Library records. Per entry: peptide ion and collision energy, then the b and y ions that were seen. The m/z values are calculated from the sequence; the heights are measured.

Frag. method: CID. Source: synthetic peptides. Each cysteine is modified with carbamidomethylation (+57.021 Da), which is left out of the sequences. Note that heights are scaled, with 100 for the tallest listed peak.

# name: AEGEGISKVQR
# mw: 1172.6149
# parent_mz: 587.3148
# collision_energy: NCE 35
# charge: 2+
| mz | rel. int. | assignment |
| ---: | ---: | ---: |
| 175.119 | 3 | y1 |
| 201.087 | 8 | b2 |
| 258.108 | 3 | b3 |
| 303.178 | 7 | y2 |
| 309.190 | 2 | y5^2 |
| 365.732 | 2 | y6^2 |
| 387.151 | 3 | b4 |
| 394.243 | 16 | y7^2 |
| 402.246 | 13 | y3 |
| 444.173 | 1 | b5 |
| 458.764 | 5 | y8^2 |
| 487.275 | 100 | y9^2 |
| 530.341 | 14 | y4 |
| 551.796 | 14 | y10^2 |
| 557.257 | 7 | b6 |
| 617.373 | 51 | y5 |
| 644.289 | 1 | b7 |
| 730.457 | 9 | y6 |
| 772.384 | 1 | b8 |
| 787.478 | 40 | y7 |
| 871.452 | 4 | b9 |
| 916.521 | 1 | y8 |
| 973.543 | 10 | y9 |
| 999.511 | 3 | b10 |
$$$$

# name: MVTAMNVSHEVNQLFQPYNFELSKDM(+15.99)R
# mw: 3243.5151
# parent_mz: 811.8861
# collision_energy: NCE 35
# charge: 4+
| mz | rel. int. | assignment |
| ---: | ---: | ---: |
| 322.154 | 3 | y2 |
| 550.747 | 3 | b10^2 |
| 564.268 | 2 | y13^3 |
| 600.281 | 4 | b11^2 |
| 644.649 | 1 | y15^3 |
| 648.284 | 2 | b6 |
| 657.302 | 4 | b12^2 |
| 682.663 | 4 | y16^3 |
| 708.335 | 46 | y11^2 |
| 721.332 | 38 | b13^2 |
| 747.353 | 3 | b7 |
| 765.392 | 5 | y6 |
| 772.364 | 30 | y12^2 |
| 777.874 | 44 | b14^2 |
| 833.397 | 6 | y20^3 |
| 834.385 | 2 | b8 |
| 845.898 | 100 | y13^2 |
| 851.408 | 13 | b15^2 |
| 866.420 | 1 | y21^3 |
| 902.440 | 21 | y14^2 |
| 904.434 | 9 | y22^3 |
| 915.437 | 8 | b16^2 |
| 948.114 | 11 | y23^3 |
| 963.964 | 1 | b17^2 |
| 966.470 | 12 | y15^2 |
| 971.444 | 3 | b9 |
| 1005.476 | 78 | y25^3 |
| 1023.491 | 17 | y16^2 |
| 1024.142 | 9 | b26^3 |
| 1038.499 | 6 | y26^3 |
| 1073.025 | 2 | y17^2 |
| 1100.486 | 2 | b10 |
| 1199.555 | 6 | b11 |
| 1313.598 | 1 | b12 |
| 1554.740 | 1 | b14 |
$$$$

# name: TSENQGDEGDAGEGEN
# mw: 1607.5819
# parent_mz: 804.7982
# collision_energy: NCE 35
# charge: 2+
| mz | rel. int. | assignment |
| ---: | ---: | ---: |
| 318.130 | 6 | b3 |
| 319.125 | 29 | y3 |
| 432.173 | 14 | b4 |
| 448.167 | 10 | y4 |
| 505.189 | 66 | y5 |
| 560.231 | 48 | b5 |
| 576.226 | 53 | y6 |
| 617.253 | 9 | b6 |
| 691.253 | 19 | y7 |
| 732.279 | 60 | b7 |
| 748.274 | 100 | y8 |
| 861.322 | 56 | b8 |
| 877.317 | 57 | y9 |
| 918.344 | 12 | b9 |
| 992.344 | 16 | y10 |
| 1033.370 | 62 | b10 |
| 1049.365 | 76 | y11 |
| 1104.408 | 70 | b11 |
| 1161.429 | 16 | b12 |
| 1177.424 | 24 | y12 |
| 1290.472 | 70 | b13 |
| 1291.467 | 36 | y13 |
| 1347.493 | 10 | b14 |
| 1476.536 | 36 | b15 |
$$$$

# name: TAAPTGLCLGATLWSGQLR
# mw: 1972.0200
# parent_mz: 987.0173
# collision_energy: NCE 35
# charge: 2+
| mz | rel. int. | assignment |
| ---: | ---: | ---: |
| 473.283 | 6 | y4 |
| 499.251 | 1 | b6 |
| 560.315 | 15 | y5 |
| 612.335 | 4 | b7 |
| 746.394 | 23 | y6 |
| 772.366 | 3 | b8 |
| 859.478 | 10 | y7 |
| 865.456 | 100 | y16^2 |
| 885.450 | 8 | b9 |
| 900.975 | 47 | y17^2 |
| 942.471 | 3 | b10 |
| 960.526 | 14 | y8 |
| 1013.508 | 4 | b11 |
| 1031.563 | 7 | y9 |
| 1088.585 | 25 | y10 |
| 1114.556 | 3 | b12 |
| 1201.669 | 9 | y11 |
| 1227.640 | 7 | b13 |
| 1361.699 | 18 | y12 |
| 1413.719 | 6 | b14 |
| 1474.783 | 2 | y13 |
| 1500.752 | 3 | b15 |
| 1531.805 | 3 | y14 |
| 1685.832 | 1 | b17 |
| 1729.905 | 2 | y16 |
| 1798.916 | 2 | b18 |
$$$$

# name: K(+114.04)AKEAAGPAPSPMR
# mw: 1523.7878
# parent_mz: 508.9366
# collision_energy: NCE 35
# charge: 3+
| mz | rel. int. | assignment |
| ---: | ---: | ---: |
| 294.152 | 22 | y5^2 |
| 314.182 | 4 | b2 |
| 329.671 | 1 | y6^2 |
| 357.201 | 3 | b6^2 |
| 378.197 | 32 | y7^2 |
| 385.711 | 7 | b7^2 |
| 403.212 | 7 | y3 |
| 406.708 | 13 | y8^2 |
| 434.238 | 13 | b8^2 |
| 442.277 | 3 | b3 |
| 469.756 | 75 | b9^2 |
| 477.745 | 3 | y10^2 |
| 490.244 | 17 | y4 |
| 518.283 | 2 | b10^2 |
| 561.799 | 2 | b11^2 |
| 571.320 | 1 | b4 |
| 587.297 | 100 | y5 |
| 606.314 | 3 | y12^2 |
| 610.325 | 1 | b12^2 |
| 642.357 | 6 | b5 |
| 658.334 | 7 | y6 |
| 675.845 | 2 | b13^2 |
| 713.394 | 15 | b6 |
| 755.387 | 6 | y7 |
| 770.416 | 19 | b7 |
| 812.408 | 2 | y8 |
| 938.505 | 7 | b9 |
$$$$

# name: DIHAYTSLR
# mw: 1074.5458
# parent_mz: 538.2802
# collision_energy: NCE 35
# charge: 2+
| mz | rel. int. | assignment |
| ---: | ---: | ---: |
| 366.177 | 18 | b3 |
| 375.235 | 3 | y3 |
| 424.225 | 100 | y7^2 |
| 437.214 | 11 | b4 |
| 476.283 | 8 | y4 |
| 480.767 | 28 | y8^2 |
| 600.278 | 3 | b5 |
| 639.346 | 29 | y5 |
| 701.325 | 1 | b6 |
| 710.383 | 43 | y6 |
| 847.442 | 7 | y7 |
$$$$

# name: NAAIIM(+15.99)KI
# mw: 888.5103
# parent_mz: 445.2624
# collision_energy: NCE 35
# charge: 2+
| mz | rel. int. | assignment |
| ---: | ---: | ---: |
| 132.102 | 8 | y1 |
| 186.087 | 40 | b2 |
| 257.124 | 51 | b3 |
| 260.197 | 18 | y2 |
| 260.662 | 1 | y4^2 |
| 317.204 | 1 | y5^2 |
| 352.722 | 1 | y6^2 |
| 370.208 | 66 | b4 |
| 379.715 | 25 | b7^2 |
| 388.241 | 8 | y7^2 |
| 407.232 | 17 | y3 |
| 483.293 | 9 | b5 |
| 520.316 | 100 | y4 |
| 630.328 | 8 | b6 |
| 633.400 | 70 | y5 |
| 704.438 | 79 | y6 |
| 758.423 | 16 | b7 |
| 775.475 | 2 | y7 |
$$$$

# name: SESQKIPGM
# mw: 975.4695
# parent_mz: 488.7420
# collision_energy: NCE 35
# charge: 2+
| mz | rel. int. | assignment |
| ---: | ---: | ---: |
| 150.058 | 1 | y1 |
| 207.080 | 1 | y2 |
| 217.082 | 12 | b2 |
| 304.114 | 92 | b3 |
| 380.705 | 13 | y7^2 |
| 385.706 | 3 | b7^2 |
| 414.217 | 8 | b8^2 |
| 417.217 | 4 | y4 |
| 432.173 | 4 | b4 |
| 445.226 | 2 | y8^2 |
| 545.312 | 6 | y5 |
| 560.267 | 9 | b5 |
| 673.352 | 100 | b6 |
| 760.402 | 25 | y7 |
| 827.426 | 3 | b8 |
$$$$

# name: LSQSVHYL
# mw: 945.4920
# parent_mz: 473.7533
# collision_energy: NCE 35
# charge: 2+
| mz | rel. int. | assignment |
| ---: | ---: | ---: |
| 201.123 | 38 | b2 |
| 295.165 | 15 | y2 |
| 326.674 | 2 | b6^2 |
| 329.182 | 8 | b3 |
| 373.695 | 88 | y6^2 |
| 408.206 | 53 | b7^2 |
| 416.214 | 22 | b4 |
| 417.211 | 30 | y7^2 |
| 432.224 | 40 | y3 |
| 515.282 | 6 | b5 |
| 531.293 | 24 | y4 |
| 618.325 | 91 | y5 |
| 652.341 | 17 | b6 |
| 746.383 | 100 | y6 |
| 815.405 | 21 | b7 |
| 833.415 | 40 | y7 |
$$$$

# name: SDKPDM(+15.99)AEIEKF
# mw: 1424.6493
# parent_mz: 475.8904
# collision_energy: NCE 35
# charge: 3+
| mz | rel. int. | assignment |
| ---: | ---: | ---: |
| 166.086 | 9 | y1 |
| 203.066 | 11 | b2 |
| 268.658 | 9 | y4^2 |
| 294.181 | 14 | y2 |
| 331.161 | 11 | b3 |
| 333.179 | 3 | y5^2 |
| 345.642 | 25 | b6^2 |
| 368.697 | 12 | y6^2 |
| 381.160 | 27 | b7^2 |
| 423.224 | 38 | y3 |
| 428.214 | 3 | b4 |
| 442.215 | 5 | y7^2 |
| 445.682 | 68 | b8^2 |
| 502.224 | 13 | b9^2 |
| 536.308 | 100 | y4 |
| 543.241 | 5 | b5 |
| 548.255 | 12 | y9^2 |
| 566.745 | 6 | b10^2 |
| 612.302 | 30 | y10^2 |
| 630.792 | 34 | b11^2 |
| 665.350 | 33 | y5 |
| 669.816 | 8 | y11^2 |
| 690.276 | 16 | b6 |
| 736.388 | 19 | y6 |
| 761.313 | 12 | b7 |
| 890.356 | 10 | b8 |
| 1003.440 | 2 | b9 |
| 1132.483 | 4 | b10 |
$$$$

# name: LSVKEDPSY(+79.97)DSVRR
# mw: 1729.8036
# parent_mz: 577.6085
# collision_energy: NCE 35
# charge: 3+
| mz | rel. int. | assignment |
| ---: | ---: | ---: |
| 175.119 | 1 | y1 |
| 259.164 | 7 | y4^2 |
| 316.677 | 2 | y5^2 |
| 428.287 | 1 | b4 |
| 438.192 | 2 | y6^2 |
| 481.708 | 2 | y7^2 |
| 517.320 | 2 | y4 |
| 530.235 | 100 | y8^2 |
| 557.329 | 2 | b5 |
| 587.748 | 5 | y9^2 |
| 652.269 | 6 | y10^2 |
| 672.356 | 27 | b6 |
| 716.317 | 11 | y11^2 |
| 765.851 | 9 | y12^2 |
| 778.853 | 5 | b13^2 |
| 809.367 | 5 | y13^2 |
| 875.377 | 1 | y6 |
| 962.409 | 1 | y7 |
| 1059.462 | 3 | y8 |
| 1214.498 | 2 | b10 |
$$$$

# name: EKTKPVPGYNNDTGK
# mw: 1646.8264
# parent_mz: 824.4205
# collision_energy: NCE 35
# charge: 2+
| mz | rel. int. | assignment |
| ---: | ---: | ---: |
| 258.145 | 3 | b2 |
| 305.182 | 16 | y3 |
| 359.193 | 7 | b3 |
| 420.209 | 2 | y4 |
| 483.220 | 2 | y9^2 |
| 487.287 | 10 | b4 |
| 534.252 | 2 | y5 |
| 581.280 | 1 | y11^2 |
| 645.328 | 7 | y12^2 |
| 648.295 | 8 | y6 |
| 672.333 | 2 | b12^2 |
| 683.409 | 42 | b6 |
| 695.852 | 11 | y13^2 |
| 722.857 | 2 | b13^2 |
| 751.368 | 13 | b14^2 |
| 759.899 | 23 | y14^2 |
| 780.461 | 2 | b7 |
| 811.358 | 2 | y7 |
| 837.483 | 5 | b8 |
| 868.380 | 3 | y8 |
| 965.432 | 100 | y9 |
| 1000.546 | 3 | b9 |
| 1064.501 | 4 | y10 |
| 1114.589 | 1 | b10 |
| 1161.553 | 84 | y11 |
| 1228.632 | 2 | b11 |
| 1289.648 | 5 | y12 |
| 1343.659 | 17 | b12 |
| 1390.696 | 4 | y13 |
| 1444.707 | 2 | b13 |
$$$$